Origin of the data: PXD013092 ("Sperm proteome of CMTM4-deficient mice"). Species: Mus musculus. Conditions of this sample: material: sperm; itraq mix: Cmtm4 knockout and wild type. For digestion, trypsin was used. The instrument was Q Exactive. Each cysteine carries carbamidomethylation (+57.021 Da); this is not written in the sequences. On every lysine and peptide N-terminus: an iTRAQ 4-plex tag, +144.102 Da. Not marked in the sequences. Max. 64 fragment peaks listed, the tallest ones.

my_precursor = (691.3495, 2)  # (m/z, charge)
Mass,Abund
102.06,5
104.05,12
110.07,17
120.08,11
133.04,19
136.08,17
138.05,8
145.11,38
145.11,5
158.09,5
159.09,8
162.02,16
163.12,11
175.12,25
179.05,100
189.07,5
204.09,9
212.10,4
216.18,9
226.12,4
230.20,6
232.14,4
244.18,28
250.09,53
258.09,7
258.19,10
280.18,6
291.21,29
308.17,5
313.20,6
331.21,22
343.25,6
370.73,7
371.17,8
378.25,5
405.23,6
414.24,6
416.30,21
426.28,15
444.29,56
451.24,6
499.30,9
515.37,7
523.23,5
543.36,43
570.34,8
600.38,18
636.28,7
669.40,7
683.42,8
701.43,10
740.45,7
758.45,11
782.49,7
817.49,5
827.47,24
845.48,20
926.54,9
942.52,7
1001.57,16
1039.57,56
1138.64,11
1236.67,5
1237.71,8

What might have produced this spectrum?
- VSIVGTGSVGMAC: 0.99

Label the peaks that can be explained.
179.05 = y1 | 250.09 = y2 | 244.18 = b1 | 331.21 = b2 | 444.29 = b3 | 543.36 = b4 | 600.38 = b5 | 701.43 = b6 | 758.45 = b7 | 845.48 = b8 | 1001.57 = b10 | 313.20 = b2-H2O | 426.28 = b3-H2O | 683.42 = b6-H2O | 740.45 = b7-H2O | 827.47 = b8-H2O | 926.54 = b9-H2O | 216.18 = a1 | 416.30 = a3 | 515.37 = a4 | 817.49 = a8 | 189.07 = internal GM | 104.05 = Imm-M | 133.04 = Imm-C(cam) | 145.11 = intact tag

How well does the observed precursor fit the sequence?
Theoretical m/z 691.3504; mass error -1.3 ppm.